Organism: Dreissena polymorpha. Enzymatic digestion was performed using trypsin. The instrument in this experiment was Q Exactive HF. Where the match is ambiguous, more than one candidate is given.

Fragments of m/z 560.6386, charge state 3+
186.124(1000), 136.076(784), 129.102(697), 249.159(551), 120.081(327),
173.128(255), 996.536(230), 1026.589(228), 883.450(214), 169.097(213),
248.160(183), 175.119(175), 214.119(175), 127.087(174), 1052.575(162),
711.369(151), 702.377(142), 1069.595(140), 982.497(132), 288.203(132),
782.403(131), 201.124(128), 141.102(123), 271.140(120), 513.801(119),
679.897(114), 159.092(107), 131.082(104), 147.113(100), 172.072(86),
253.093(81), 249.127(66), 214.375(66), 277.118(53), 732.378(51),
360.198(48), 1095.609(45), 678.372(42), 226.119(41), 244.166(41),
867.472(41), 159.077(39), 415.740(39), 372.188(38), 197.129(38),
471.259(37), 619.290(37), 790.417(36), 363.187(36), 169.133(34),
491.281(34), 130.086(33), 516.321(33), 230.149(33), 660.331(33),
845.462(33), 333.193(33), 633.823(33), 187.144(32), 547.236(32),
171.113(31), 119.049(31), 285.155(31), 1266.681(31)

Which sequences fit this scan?
NVSLGNVLTAGYKDTK, probability 0.99

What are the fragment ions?
186.124 [a2], 136.076 [imm Y], 129.102 [y1-H2O], 996.536 [y9], 883.450 [y8], 248.160 [y2], 214.119 [b2], 711.369 [y6], 782.403 [y7], 271.140 [int GNV], 147.113 [y1], 1095.609 [y10], 372.188 [int SLGN], 471.259 [b5], 363.187 [y3], 491.281 [y4], 130.086 [y1-NH3], 230.149 [y2-H2O], 285.155 [int LGN], 1266.681 [y12]